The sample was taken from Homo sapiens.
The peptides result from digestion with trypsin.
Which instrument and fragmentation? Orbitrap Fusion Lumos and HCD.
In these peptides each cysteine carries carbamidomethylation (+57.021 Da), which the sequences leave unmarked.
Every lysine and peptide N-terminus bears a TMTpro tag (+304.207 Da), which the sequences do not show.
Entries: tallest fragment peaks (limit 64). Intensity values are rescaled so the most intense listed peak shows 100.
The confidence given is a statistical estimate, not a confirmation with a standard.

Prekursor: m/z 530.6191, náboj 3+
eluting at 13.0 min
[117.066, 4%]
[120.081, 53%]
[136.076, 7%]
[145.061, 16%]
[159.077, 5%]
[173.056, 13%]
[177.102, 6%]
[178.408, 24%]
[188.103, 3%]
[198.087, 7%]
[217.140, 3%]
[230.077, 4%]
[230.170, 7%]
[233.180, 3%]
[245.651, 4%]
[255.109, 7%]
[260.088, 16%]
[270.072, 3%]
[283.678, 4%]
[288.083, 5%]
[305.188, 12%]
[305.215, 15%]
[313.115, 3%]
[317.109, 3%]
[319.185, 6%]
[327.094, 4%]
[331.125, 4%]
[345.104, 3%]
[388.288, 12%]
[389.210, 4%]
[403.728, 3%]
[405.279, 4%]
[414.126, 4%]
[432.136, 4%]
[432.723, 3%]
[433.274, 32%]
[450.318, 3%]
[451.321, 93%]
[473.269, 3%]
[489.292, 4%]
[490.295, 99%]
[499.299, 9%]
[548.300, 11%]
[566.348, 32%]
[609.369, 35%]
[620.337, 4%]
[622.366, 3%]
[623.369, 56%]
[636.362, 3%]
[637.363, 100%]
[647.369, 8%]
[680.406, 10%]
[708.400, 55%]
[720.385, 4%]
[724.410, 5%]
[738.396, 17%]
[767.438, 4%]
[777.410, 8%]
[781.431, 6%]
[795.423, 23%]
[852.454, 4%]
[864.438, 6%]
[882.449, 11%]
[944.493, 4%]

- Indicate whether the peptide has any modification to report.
  The answer is no.

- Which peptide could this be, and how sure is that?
  QGFASGDGDK
Confidence: 99%
Lower-ranked matches: none

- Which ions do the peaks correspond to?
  {"y1": 451.321, "y2": 566.348, "y2(2+)": 283.678, "y3": 623.369, "y4": 738.396, "y6": 882.449, "b1": 433.274, "b2": 490.295, "b3": 637.363, "b4": 708.400, "b6": 852.454, "y4-18": 720.385, "y5-18(2+)": 389.210, "y6-18": 864.438, "y6-18(2+)": 432.723, "b2-17": 473.269, "b3-17": 620.337, "a1": 405.279, "a3": 609.369, "a4": 680.406, "precursor(2+)": 795.423, "internal SG-28": 117.066, "internal SG": 145.061, "internal AS": 159.077, "internal GD": 173.056, "internal GDG": 230.077, "internal SGD": 260.088, "internal DGD": 288.083, "internal SGDG": 317.109, "internal ASGD": 331.125, "internal GDGD": 345.104, "immonium F": 120.081, "whole tag": 305.215}